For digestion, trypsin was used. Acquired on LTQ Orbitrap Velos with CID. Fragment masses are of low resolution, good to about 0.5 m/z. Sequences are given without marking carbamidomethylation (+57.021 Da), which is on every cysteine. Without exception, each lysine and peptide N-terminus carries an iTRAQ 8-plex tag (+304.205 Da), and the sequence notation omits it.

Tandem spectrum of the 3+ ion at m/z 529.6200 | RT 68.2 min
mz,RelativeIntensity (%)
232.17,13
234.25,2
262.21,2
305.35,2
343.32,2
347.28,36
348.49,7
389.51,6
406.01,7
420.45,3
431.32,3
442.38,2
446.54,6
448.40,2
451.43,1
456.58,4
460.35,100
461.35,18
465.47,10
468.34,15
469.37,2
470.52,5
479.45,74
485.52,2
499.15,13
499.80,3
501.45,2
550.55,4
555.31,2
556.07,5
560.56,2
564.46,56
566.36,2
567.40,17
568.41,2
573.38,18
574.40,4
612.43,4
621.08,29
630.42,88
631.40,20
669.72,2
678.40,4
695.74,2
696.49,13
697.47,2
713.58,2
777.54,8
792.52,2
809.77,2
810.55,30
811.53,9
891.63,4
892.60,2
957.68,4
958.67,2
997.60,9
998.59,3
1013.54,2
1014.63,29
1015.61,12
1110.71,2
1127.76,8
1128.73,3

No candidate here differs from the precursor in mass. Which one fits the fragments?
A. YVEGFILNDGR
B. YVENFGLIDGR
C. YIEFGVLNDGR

B, peptide YVENFGLIDGR. Compare the matched b and y ions: 11 for A, 17 for B and 7 for C.

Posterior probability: 0.99
Annotated peaks:
mz,ion
232.17,y2
347.28,y3
460.35,y4
573.38,y5
630.42,y6
777.54,y7
389.51,y7^2
891.63,y8
446.54,y8^2
468.34,b1
567.40,b2
696.49,b3
810.55,b4
957.68,b5
479.45,b5^2
1014.63,b6
1127.76,b7
564.46,b7^2
621.08,b8^2
442.38,y4-H2O
470.52,b5-H2O^2
997.60,b6-NH3
499.15,b6-H2O^2
461.35,y4 iso1
469.37,b1 iso1
568.41,b2 iso1
574.40,y5 iso1
631.40,y6 iso1
697.47,b3 iso1
811.53,b4 iso1
892.60,y8 iso1
958.67,b5 iso1
998.59,b6-NH3 iso1
1015.61,b6 iso1
1128.73,b7 iso1